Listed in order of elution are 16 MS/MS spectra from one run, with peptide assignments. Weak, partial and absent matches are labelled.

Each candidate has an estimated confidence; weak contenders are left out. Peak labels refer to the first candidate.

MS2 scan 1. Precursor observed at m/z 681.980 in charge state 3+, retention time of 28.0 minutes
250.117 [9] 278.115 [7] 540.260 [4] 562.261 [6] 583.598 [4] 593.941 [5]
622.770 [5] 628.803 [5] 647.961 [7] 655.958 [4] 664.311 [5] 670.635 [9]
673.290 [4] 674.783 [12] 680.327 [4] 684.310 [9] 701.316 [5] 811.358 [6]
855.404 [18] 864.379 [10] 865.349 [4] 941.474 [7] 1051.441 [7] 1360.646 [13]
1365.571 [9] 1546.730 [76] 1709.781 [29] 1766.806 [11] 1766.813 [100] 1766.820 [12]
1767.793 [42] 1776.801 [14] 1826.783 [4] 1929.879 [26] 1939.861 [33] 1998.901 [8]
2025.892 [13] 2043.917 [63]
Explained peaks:
941.47	y(8)
1546.73	y(14)
1709.78	y(15)
855.40	y(15)++
1766.81	y(16)
1929.88	y(17)
278.12	b(2)
1826.78	b(16)
250.12	a(2)
2043.92	precursor
Peptide call: NYGYGED[Dehydrated]GKHHETNLEAK
Estimated confidence: outside chance, 30%
Alternatives: NYGYGE[Dehydrated]DGKHHETNLEAK [outside chance, 5%]
These differ only in where the modification sits.
Neutral mass: 2042.918 Da

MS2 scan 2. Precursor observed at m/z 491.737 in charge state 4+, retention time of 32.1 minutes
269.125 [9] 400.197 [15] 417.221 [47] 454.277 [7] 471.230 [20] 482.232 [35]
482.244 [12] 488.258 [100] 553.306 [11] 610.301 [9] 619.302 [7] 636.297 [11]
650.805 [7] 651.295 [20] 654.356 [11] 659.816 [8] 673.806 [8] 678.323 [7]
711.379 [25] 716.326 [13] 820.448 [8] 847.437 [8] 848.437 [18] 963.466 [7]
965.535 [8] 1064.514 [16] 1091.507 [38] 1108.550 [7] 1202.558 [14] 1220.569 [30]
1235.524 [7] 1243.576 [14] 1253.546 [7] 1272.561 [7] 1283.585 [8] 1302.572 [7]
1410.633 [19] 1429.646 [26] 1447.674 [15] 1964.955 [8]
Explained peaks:
417.22	y(3)
488.26	y(4)
553.31	b(5)
654.36	b(6)
711.38	b(7)
848.44	b(8)
963.47	b(9)
482.23	b(9)++
400.20	y(3)-NH3
471.23	y(4)-NH3
1235.52	y(10)-H2O
269.13	b(2)-NH3
1272.56	b(12)-H2O
820.45	a(8)
Peptide call: ERPVATGHDEQ[Ammonia-loss]SWAQNR
Estimated confidence: outside chance, 35%
Neutral mass: 1962.919 Da

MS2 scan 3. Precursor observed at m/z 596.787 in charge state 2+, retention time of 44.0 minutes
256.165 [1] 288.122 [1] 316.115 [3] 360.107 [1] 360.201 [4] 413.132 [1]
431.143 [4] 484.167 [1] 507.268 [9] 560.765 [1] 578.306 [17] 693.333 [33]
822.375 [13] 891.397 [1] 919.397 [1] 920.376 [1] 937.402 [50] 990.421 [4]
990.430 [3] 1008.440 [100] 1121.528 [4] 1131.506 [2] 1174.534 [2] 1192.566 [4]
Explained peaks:
360.20	y(3)
507.27	y(4)
578.31	y(5)
693.33	y(6)
822.38	y(7)
937.40	y(8)
1008.44	y(9)
1121.53	y(10)
256.17	b(3)
919.40	y(8)-H2O
920.38	y(8)-NH3
990.43	y(9)-H2O
1192.57	precursor
316.12	int(AN[Deamidated]E)
360.11	int(N[Deamidated]ED)
431.14	int(AN[Deamidated]ED)
Peptide call: AIAN[Deamidated]EDAFNAR
Estimated confidence: secure, 99%
Calculated mass: 1191.5520 Da; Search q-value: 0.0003; Protein: Minor head protein (A0AB39AIH1); Neutral mass: 1191.559 Da

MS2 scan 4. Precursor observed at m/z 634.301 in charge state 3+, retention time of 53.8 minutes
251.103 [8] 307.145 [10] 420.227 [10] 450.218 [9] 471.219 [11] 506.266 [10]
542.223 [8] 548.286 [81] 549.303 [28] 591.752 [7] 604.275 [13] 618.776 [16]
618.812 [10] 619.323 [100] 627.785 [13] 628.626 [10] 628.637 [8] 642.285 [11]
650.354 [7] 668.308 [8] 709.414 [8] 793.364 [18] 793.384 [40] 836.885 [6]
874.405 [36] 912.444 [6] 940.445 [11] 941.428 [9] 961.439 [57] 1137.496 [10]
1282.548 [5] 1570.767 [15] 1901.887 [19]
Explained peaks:
307.15	y(2)
420.23	y(3)
548.29	y(5)
619.32	y(6)
874.41	y(9)
961.44	y(10)
549.30	b(5)
793.36	b(7)
940.45	b(8)
1282.55	b(12)
912.44	a(8)
628.63	precursor-NH3+++
251.10	int(SY)
Peptide call: AKSYVEDFSN[Ammonia-loss]GTAGALC[Carbamidomethyl]K
Estimated confidence: uncertain, 40%
Neutral mass: 1899.881 Da

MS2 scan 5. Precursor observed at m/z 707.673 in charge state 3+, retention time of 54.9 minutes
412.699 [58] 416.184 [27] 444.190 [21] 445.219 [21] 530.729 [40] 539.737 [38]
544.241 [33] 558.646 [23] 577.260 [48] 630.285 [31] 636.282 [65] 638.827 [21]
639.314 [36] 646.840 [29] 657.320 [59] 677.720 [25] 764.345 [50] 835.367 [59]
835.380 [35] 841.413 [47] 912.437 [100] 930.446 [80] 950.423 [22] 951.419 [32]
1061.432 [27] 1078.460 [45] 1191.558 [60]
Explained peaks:
636.28	y(6)
764.35	y(7)
835.38	y(8)
950.42	y(9)
1078.46	y(10)
539.74	y(10)++
1191.56	y(11)
416.18	b(4)
544.24	b(5)
657.32	b(6)
930.45	b(9)
1061.43	y(10)-NH3
530.73	y(10)-H2O++
639.31	b(6)-H2O
841.41	b(8)-H2O
912.44	b(9)-H2O
Peptide call: QTADQLTTAIQDAQN[Deamidated]DSATK
Estimated confidence: favoured, 80%
Neutral mass: 2119.997 Da

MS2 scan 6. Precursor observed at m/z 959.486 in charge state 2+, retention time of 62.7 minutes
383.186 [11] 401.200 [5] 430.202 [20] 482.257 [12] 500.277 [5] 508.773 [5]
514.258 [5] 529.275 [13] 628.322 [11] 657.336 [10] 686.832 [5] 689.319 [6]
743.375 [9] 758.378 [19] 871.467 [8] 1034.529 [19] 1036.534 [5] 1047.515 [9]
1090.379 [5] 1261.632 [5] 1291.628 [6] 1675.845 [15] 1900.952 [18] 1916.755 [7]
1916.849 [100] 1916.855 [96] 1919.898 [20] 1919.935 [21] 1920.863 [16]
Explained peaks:
430.20	y(4)
529.28	y(5)
657.34	y(6)
758.38	y(7)
871.47	y(8)
1034.53	y(9)
1675.85	y(15)
401.20	b(4)
500.28	b(5)
628.32	b(6)
1047.52	b(9)
1261.63	b(11)
383.19	b(4)-H2O
482.26	b(5)-H2O
Peptide call: EISAVQQQYITQVT[Dehydrated]GDR
Estimated confidence: uncertain, 45%
Alternatives: EISAVQQQYITQVTGD[Dehydrated]R [uncertain, 40%]
These differ only in where the modification sits.
Protein: Uncharacterized protein (A0A6M4B9K2); Neutral mass: 1916.957 Da

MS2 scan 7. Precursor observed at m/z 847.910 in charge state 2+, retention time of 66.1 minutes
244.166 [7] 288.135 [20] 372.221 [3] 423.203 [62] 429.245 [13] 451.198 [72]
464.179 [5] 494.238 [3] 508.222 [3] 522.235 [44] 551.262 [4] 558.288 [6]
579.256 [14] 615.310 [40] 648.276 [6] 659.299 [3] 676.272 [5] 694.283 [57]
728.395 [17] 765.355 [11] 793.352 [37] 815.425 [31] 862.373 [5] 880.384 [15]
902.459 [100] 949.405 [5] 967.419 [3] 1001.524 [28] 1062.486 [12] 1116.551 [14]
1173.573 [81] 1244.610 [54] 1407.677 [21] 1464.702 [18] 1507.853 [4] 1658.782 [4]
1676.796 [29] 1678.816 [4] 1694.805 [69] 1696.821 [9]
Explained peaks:
244.17	y(2)
372.22	y(3)
429.25	y(4)
558.29	y(5)
615.31	y(6)
728.40	y(7)
967.42	b(10)
949.41	b(10)-H2O
1062.49	b(11)-H2O
1694.81	precursor
Peptide call: [Formyl]-AFGYAGDVSALGEGQPK
Estimated confidence: outside chance, 30%
Alternatives: AFGYAGDVS[Formyl]ALGEGQPK [outside chance, 10%]
These differ only in where the modification sits.
Neutral mass: 1693.805 Da

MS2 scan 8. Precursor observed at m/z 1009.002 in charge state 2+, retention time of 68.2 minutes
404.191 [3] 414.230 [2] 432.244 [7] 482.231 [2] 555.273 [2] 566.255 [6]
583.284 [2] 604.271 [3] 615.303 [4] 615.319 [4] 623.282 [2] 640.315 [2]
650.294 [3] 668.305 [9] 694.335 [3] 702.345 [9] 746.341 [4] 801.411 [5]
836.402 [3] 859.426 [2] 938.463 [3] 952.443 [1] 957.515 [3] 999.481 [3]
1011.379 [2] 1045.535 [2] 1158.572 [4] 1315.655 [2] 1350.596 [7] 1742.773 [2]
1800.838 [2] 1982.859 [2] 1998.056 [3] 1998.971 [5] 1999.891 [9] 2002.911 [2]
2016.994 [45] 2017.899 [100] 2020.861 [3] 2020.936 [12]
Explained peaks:
615.30	y(5)
702.35	y(6)
801.41	y(7)
957.52	y(9)
1158.57	y(11)
746.34	b(7)
859.43	b(8)
1315.66	b(13)
2016.99	precursor
Peptide call: AAT[Dehydrated]DEIYINSGVVSPDEVR
Estimated confidence: outside chance, 15%
Alternatives: AATD[Dehydrated]EIYINSGVVSPDEVR [outside chance, 15%]; AATDE[Dehydrated]IYINSGVVSPDEVR [outside chance, 5%]
These differ only in where the modification sits.
Neutral mass: 2015.989 Da

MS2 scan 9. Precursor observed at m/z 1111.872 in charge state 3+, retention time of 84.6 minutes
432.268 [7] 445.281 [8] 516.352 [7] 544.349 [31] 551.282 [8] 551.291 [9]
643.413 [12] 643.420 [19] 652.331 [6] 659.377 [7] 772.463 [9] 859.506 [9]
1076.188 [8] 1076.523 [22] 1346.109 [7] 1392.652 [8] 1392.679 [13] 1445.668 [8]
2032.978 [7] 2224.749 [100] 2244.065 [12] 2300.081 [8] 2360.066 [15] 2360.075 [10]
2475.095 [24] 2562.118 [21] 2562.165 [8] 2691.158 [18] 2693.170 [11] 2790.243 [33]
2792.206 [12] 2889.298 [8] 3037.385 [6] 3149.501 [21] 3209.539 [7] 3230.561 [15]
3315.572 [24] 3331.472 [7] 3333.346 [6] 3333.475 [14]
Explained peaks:
551.28	y(5)
652.33	y(6)
1392.68	y(13)
2032.98	y(17)
2360.08	y(20)
2475.10	y(21)
2562.12	y(22)
2691.16	y(23)
1346.11	y(23)++
2790.24	y(24)
2889.30	y(25)
3149.50	y(27)
445.28	b(4)
544.35	b(5)
643.42	b(6)
772.46	b(7)
859.51	b(8)
2300.08	b(19)
516.35	a(5)
Peptide call: IALFVVESDDPDYYEK[Carbamidomethyl]PFNPDGITPGSYK
Estimated confidence: outside chance, 35%
Neutral mass: 3332.594 Da

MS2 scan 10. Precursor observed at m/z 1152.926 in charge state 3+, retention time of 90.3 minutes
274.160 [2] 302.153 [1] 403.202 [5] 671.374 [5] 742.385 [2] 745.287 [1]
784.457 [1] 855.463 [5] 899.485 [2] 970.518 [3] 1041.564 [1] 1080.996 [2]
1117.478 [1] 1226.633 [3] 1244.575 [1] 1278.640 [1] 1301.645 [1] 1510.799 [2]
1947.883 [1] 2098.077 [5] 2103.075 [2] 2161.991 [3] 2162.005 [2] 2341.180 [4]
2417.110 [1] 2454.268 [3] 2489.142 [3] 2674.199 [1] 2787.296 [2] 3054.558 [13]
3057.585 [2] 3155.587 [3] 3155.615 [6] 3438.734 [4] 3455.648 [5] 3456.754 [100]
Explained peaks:
1278.64	y(12)
2103.08	y(20)
1301.65	y(25)++
3054.56	y(29)
3155.59	y(30)
302.15	b(2)
403.20	b(3)
742.39	b(6)
855.46	b(7)
274.16	a(2)
3456.75	precursor
Peptide call: [Carbamidomethyl]-MITPELIPSPFAAQGDKDPIPQTSSTGFANLR
Estimated confidence: outside chance, 25%
Alternatives: M[Carbamidomethyl]ITPELIPSPFAAQGDKDPIPQTSSTGFANLR [outside chance, 10%]
These differ only in where the modification sits.
Neutral mass: 3455.756 Da

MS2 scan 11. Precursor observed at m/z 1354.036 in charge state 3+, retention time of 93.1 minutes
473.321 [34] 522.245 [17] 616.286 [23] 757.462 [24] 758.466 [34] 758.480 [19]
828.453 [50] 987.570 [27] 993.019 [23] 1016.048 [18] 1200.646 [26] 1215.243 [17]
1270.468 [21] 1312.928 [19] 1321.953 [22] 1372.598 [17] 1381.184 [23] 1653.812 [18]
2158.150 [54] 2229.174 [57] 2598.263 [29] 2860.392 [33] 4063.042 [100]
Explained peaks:
757.46	y(7)
1200.65	y(11)
616.29	b(7)
828.45	b(9)
758.47	y(7) isotope
Peptide call: SAVTEGALVTNGQANAM[Oxidation]ATVQQLDPIYVDVTQPSTALLR as its M+1 isotope
Estimated confidence: outside chance, 25%
Alternatives: SAVTEGALVTNGQANAM[Oxidation]ATVQQ[Deamidated]LDPIYVDVTQPSTALLR [outside chance, 10%]; SAVTEGALVTN[Deamidated]GQANAM[Oxidation]ATVQQLDPIYVDVTQPSTALLR [outside chance, 10%]; SAVTEGALVTNGQANAM[Oxidation]ATVQ[Deamidated]QLDPIYVDVTQPSTALLR [outside chance, 10%]
Neutral mass: 4059.086 Da (M+1 peak)

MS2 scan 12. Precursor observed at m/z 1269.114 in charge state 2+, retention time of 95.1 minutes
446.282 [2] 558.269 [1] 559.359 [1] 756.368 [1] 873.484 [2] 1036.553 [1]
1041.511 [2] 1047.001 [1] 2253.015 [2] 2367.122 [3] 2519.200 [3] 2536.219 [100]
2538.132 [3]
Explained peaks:
446.28	y(3)
559.36	y(4)
873.48	y(7)
1036.55	y(8)
1047.00	y(19)++
2253.02	y(20)
558.27	b(6)
756.37	b(8)
1041.51	b(11)
2536.22	precursor
Peptide call: GILC[Carbamidomethyl]GGPTDAVDMNVYANEIWLK as its M+1 isotope
Estimated confidence: uncertain, 55%
Alternatives: GILC[Carbamidomethyl]GGPTDAVDMN[Deamidated]VYANEIWLK [outside chance, 30%]
A deamidated peptide is hard to tell from a heavier isotope of the unmodified one.
Protein: Uncharacterized protein (A0A6M4B9K2); Neutral mass: 2536.213 Da (M+1 peak)

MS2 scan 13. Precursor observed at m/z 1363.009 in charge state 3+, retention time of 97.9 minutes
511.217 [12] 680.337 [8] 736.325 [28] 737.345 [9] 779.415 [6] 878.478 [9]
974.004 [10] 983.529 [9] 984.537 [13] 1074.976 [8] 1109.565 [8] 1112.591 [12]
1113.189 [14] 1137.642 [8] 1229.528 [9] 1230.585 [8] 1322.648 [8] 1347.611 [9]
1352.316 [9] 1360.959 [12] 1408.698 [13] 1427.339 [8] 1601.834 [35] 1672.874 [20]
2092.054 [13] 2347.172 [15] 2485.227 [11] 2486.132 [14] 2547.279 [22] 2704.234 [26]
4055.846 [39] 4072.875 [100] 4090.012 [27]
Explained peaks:
680.34	y(6)
779.42	y(7)
878.48	y(8)
1601.83	y(15)
1672.87	y(16)
1109.57	y(22)++
Peptide call: WTTPIMYDGYVNVTVQQGSSSVAPEAIQNAVVNYAQGK as its M+1 isotope
Estimated confidence: outside chance, 30%
Alternatives: WTTPIMYDGYVNVTVQ[Deamidated]QGSSSVAPEAIQNAVVNYAQGK [outside chance, 20%]
A deamidated peptide is hard to tell from a heavier isotope of the unmodified one.
Neutral mass: 4086.005 Da (M+1 peak)

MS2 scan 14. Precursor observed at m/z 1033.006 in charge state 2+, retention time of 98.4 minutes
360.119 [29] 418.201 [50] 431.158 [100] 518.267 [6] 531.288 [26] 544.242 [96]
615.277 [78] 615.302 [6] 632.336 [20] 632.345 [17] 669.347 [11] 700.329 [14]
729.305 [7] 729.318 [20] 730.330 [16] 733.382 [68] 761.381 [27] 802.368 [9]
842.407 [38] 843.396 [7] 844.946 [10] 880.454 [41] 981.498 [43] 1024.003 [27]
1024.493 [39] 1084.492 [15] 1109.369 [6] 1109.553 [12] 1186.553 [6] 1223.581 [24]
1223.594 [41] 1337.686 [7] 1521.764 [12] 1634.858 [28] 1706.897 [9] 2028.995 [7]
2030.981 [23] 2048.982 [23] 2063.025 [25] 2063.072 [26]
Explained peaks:
418.20	y(3)
531.29	y(4)
632.34	y(5)
733.38	y(6)
880.45	y(7)
981.50	y(8)
1109.55	y(9)
1223.59	y(10)
1521.76	y(13)
761.38	y(13)++
1634.86	y(14)
360.12	b(3)
431.16	b(4)
544.24	b(5)
615.28	b(6)
729.32	b(7)
842.41	b(8)
1084.49	b(10)
615.30	y(5)-NH3
844.95	y(15)-NH3++
1024.00	precursor-H2O++
1024.49	precursor-NH3++
Peptide call: FN[Ammonia-loss]DALANLNQTFTTLENR
Estimated confidence: favoured, 70%
Neutral mass: 2063.997 Da

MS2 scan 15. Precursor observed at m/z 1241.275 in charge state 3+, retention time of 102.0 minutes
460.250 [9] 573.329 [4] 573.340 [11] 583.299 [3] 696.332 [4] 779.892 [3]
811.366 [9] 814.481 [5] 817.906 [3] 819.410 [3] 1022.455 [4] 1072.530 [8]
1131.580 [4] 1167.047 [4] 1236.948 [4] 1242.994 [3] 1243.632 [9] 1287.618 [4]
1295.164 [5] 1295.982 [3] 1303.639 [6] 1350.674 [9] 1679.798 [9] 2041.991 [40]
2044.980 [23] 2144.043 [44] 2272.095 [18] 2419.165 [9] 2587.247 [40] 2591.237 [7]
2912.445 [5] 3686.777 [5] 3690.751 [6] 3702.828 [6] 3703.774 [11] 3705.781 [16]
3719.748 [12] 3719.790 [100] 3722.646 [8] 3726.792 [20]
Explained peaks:
460.25	y(4)
573.34	y(5)
814.48	y(8)
1131.58	y(10)
2144.04	y(20)
1072.53	y(20)++
2272.10	y(21)
2587.25	y(24)
1350.67	y(25)++
696.33	b(6)
811.37	b(7)
1022.46	b(9)
1303.64	b(12)
1679.80	b(15)
2419.17	b(22)
2591.24	b(24)
779.89	y(14)-H2O++
Peptide call: TYGFLNDPNLPAFQTPPSQGWSTADW[Oxidation]AGIIGDIR
Estimated confidence: outside chance, 35%
Neutral mass: 3720.803 Da

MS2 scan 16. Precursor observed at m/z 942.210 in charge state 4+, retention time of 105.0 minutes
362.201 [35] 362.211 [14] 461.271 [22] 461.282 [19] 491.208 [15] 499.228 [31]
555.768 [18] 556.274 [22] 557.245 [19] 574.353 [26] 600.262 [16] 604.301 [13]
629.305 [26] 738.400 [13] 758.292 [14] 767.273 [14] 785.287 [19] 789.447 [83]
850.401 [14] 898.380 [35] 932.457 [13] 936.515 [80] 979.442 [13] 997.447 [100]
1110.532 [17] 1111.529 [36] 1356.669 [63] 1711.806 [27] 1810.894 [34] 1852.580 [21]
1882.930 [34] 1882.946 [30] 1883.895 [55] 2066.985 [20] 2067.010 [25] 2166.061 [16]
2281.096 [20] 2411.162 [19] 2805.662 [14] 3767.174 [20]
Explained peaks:
362.20	y(3)
461.27	y(4)
574.35	y(5)
789.45	y(7)
936.52	y(8)
1711.81	y(17)
1810.89	y(18)
2067.01	y(21)
2166.06	y(22)
2281.10	y(23)
785.29	b(7)
898.38	b(8)
997.45	b(9)
1110.53	b(10)
1356.67	b(12)
932.46	y(19)-H2O++
767.27	b(7)-H2O
979.44	b(9)-H2O
Peptide call: N[Deamidated]QEPEDALVLFVEDVNAAVDGSTDGGSVFSQLVQSK
Estimated confidence: favoured, 70%
Alternatives: NQ[Deamidated]EPEDALVLFVEDVNAAVDGSTDGGSVFSQLVQSK [outside chance, 15%]
These differ only in where the modification sits.
Protein: Capsid and scaffold protein (A0A6M4B771); Neutral mass: 3764.811 Da

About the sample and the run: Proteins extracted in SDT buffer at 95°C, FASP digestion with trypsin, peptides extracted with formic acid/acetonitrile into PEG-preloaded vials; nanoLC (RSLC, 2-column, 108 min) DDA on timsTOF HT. Digestion: trypsin. Recorded on timsTOF HT.